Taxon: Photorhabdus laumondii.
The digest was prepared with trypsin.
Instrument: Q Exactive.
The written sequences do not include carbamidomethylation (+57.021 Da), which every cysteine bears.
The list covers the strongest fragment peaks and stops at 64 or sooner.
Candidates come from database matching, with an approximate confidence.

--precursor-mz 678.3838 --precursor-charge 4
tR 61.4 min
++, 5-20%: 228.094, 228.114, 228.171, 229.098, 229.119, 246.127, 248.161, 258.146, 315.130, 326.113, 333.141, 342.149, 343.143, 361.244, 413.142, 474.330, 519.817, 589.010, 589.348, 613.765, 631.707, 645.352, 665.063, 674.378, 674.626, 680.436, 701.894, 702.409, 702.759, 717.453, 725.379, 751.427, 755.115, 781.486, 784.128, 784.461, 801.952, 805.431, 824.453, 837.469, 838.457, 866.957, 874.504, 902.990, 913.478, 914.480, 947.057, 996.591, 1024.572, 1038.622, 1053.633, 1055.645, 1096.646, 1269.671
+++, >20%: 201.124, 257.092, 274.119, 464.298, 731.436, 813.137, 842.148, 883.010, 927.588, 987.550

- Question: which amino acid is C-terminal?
  The residue is lysine (K).

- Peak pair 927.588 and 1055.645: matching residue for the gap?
  The spacing comes out at 128.057. That corresponds to glutamine (Q), residue mass 128.059.

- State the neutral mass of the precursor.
  2709.506 Da = 4 × (m/z − 1.00728).

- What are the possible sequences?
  {"WSSSASIVKPQLEEIQPLKDILTK": "confident, 99%"}

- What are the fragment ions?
  201.124: internal SI, 228.171: internal VK, 229.119: internal DI, 246.127: a2, 248.161: y2, 274.119: b2, 333.141: internal SSSA, 343.143: b3-H2O, 361.244: y3, 464.298: y8²⁺, 474.330: y4, 519.817: y9-NH3²⁺, 589.010: y15³⁺, 589.348: y15³⁺ iso1, 631.707: y16³⁺, 680.436: internal PLKDIL, 717.453: y6, 731.436: y19³⁺, 755.115: y20³⁺, 784.128: y21³⁺, 784.461: y21³⁺ iso1, 813.137: y22³⁺, 842.148: y23³⁺, 874.504: y15-NH3²⁺, 883.010: y15²⁺, 927.588: y8, 947.057: y16²⁺, 996.591: y17²⁺, 1038.622: y9-NH3, 1055.645: y9, 1096.646: y19²⁺

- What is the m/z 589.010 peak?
  Assignment for m/z 589.010: y15³⁺, i.e. the last 15 residues (PQLEEIQPLKDILTK), charge 3+.

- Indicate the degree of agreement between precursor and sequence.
  The calculated m/z equals 678.3811; accordingly, the error equals +4.0 ppm.

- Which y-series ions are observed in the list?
  y2, y3, y4, y6, y8, y9, y15, y16, y17, y19, y20, y21, y22 and y23.

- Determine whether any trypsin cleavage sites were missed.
  After K19; 1 in total.